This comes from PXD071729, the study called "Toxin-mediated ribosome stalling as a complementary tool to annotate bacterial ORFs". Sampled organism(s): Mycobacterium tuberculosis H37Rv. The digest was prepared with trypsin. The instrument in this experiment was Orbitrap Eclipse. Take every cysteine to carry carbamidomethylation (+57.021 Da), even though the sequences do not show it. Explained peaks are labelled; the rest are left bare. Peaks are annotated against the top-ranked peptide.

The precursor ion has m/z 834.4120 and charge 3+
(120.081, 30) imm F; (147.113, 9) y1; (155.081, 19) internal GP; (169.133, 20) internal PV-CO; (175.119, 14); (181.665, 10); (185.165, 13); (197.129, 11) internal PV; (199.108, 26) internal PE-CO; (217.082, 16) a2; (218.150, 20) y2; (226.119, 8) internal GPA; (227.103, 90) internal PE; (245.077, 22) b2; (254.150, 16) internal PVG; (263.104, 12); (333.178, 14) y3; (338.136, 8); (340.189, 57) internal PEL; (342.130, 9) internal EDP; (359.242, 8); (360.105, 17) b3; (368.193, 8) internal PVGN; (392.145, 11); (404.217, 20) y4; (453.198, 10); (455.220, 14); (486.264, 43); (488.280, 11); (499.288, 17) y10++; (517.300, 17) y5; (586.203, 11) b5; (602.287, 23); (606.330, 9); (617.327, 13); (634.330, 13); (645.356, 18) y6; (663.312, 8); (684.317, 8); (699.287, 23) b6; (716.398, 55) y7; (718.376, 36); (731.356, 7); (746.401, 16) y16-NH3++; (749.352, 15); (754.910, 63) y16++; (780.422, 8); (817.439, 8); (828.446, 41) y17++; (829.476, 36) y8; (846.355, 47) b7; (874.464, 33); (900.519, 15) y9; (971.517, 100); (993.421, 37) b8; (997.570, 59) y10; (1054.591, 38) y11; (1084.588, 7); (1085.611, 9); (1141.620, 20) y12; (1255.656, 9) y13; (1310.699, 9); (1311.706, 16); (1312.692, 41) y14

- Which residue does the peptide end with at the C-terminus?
  Lysine [K].

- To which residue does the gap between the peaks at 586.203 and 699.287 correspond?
  With a residue mass of 113.084, leucine or isoleucine (L/I) matches the gap of 113.084.

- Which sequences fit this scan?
  #1 DEDPELFFPVGNSGPALAQIADAK | confident, 99%

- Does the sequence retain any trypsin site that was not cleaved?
  None.

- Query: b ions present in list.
  b2, b3, b5, b6, b7 and b8.